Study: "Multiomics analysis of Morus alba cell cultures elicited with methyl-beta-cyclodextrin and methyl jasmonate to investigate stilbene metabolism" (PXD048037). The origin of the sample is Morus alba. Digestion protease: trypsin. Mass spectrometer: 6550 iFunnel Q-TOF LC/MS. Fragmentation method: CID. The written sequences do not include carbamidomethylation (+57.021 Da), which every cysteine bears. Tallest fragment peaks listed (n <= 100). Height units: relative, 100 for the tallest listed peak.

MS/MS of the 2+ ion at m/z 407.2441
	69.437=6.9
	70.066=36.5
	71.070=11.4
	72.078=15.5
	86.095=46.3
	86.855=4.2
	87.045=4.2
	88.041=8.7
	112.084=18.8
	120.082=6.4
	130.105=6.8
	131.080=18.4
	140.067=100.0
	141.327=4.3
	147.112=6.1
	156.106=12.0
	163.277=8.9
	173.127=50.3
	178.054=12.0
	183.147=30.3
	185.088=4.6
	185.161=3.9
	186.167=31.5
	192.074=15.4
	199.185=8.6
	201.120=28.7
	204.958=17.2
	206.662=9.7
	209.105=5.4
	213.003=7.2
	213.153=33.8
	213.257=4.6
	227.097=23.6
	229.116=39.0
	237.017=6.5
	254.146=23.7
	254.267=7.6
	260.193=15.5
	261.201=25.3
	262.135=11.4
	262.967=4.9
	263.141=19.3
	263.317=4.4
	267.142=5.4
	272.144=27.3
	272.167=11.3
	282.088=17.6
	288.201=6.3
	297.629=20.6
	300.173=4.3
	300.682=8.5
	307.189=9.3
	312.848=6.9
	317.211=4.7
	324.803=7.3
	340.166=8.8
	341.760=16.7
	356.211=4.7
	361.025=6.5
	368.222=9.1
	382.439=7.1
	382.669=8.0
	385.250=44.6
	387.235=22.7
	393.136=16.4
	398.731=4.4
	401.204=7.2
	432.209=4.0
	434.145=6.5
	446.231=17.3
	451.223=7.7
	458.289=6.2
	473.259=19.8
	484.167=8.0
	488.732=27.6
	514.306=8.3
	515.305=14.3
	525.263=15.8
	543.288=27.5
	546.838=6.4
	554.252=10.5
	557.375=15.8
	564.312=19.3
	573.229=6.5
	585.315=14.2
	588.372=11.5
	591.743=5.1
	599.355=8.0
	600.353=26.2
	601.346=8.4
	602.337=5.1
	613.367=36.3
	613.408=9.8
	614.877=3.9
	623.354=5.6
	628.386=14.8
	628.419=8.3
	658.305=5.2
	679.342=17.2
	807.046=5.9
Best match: SIVEPIR [85%]; else something unlisted [15%]
Modifications: none; Chemical formula: C36H64N10O11; Theoretical neutral mass: 812.4756 Da; Precursor error: -2.4 ppm; Intensity explained: 20%; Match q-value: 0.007; Observed mass: 812.474 Da; Order taken from the database: S1-I2, I6-R7
Ions assigned: immonium P at 70.066, immonium V at 72.078, immonium L/I at 86.095, a2 at 173.127, b2 at 201.120, y2 at 288.201, y5²⁺ at 307.189, y3-NH3 at 368.222, y3 at 385.250, precursor-NH3²⁺ at 398.731, y4 at 514.306, y5 at 613.367